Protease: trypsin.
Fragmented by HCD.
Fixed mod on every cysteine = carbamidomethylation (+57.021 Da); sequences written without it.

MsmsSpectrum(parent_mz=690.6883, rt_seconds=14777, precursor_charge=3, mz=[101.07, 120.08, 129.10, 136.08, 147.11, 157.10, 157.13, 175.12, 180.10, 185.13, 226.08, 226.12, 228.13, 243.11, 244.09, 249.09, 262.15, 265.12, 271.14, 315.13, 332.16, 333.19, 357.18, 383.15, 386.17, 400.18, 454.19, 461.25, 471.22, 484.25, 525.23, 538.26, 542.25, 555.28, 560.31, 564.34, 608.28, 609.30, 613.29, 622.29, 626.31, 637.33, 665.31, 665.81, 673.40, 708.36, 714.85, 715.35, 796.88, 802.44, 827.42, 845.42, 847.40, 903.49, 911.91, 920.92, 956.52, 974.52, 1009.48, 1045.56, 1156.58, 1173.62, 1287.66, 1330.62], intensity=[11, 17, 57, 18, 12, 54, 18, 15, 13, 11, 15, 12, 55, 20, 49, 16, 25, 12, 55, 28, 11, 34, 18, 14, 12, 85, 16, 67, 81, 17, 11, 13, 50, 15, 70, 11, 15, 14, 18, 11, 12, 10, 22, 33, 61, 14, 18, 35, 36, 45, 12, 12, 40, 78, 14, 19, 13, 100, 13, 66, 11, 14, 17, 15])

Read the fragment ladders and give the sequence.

Converting the precursor at m/z 690.6883 (3+) to neutral mass gives 2069.043 Da.

y ions in order from the C-terminus, measured from water plus a proton (19.018):
y1 175.12: +156.10 = R
y2 262.15: +87.03 = S
y3 333.19: +71.04 = A
y4 461.25: +128.06 = Q
y5 560.31: +99.06 = V
y6 673.40: +113.09 = L/I
y7 802.44: +129.04 = E
y8 903.49: +101.05 = T
y9 974.52: +71.03 = A
y10 1045.56: +71.04 = A
y11 1173.62: +128.06 = Q
y12 1287.66: +114.04 = N
From the last y ion to the whole peptide (MH+): 782.39 = a stretch of undetermined residues

Starting from a proton (1.007), the b series reads from the N-terminus:
b ion 157.10: +156.09 = maybe R, or G + V; order not shown
b ion 271.14: +114.04 = N
b ion 400.18: +129.04 = E
b ion 471.22: +71.04 = A
b ion 542.25: +71.03 = A
b ion 613.29: +71.04 = A

The complement of y 1287.66 lies 170.11 from b 613.29: maybe A + V, or G + L/I; order not shown

Putting the steps together: {156.09}NEAAA{170.11}NQAATELVQASR. This is not a full sequence. I and L are not distinguished.

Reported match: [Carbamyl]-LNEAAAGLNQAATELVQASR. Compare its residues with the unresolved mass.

156.09: [Carbamyl]-L, 156.090 by calculation
170.11: GL, 170.106 by calculation
Total: 2069.050 Da calculated, 2069.043 Da from the precursor.

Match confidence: secure
Annotated peaks: y1+ at 175.12; y2+ at 262.15; y3+ at 333.19; y4+ at 461.25; y5+ at 560.31; y6+ at 673.40; y7+ at 802.44; y8+ at 903.49; y9+ at 974.52; y10+ at 1045.56; y11+ at 1173.62; y12+ at 1287.66; b1+ at 157.10; b2+ at 271.14; b3+ at 400.18; b4+ at 471.22; b5+ at 542.25; b6+ at 613.29; y9-H2O+ at 956.52; y11-NH3+ at 1156.58; b3-NH3+ at 383.15; b4-NH3+ at 454.19; b5-NH3+ at 525.23; a1+ at 129.10; internal-NE-H2O at 226.08; internal-LN at 228.13; internal-NQ at 243.11; internal-NE at 244.09; internal-NEA at 315.13; internal-NEAA at 386.17; Imm-Q at 101.07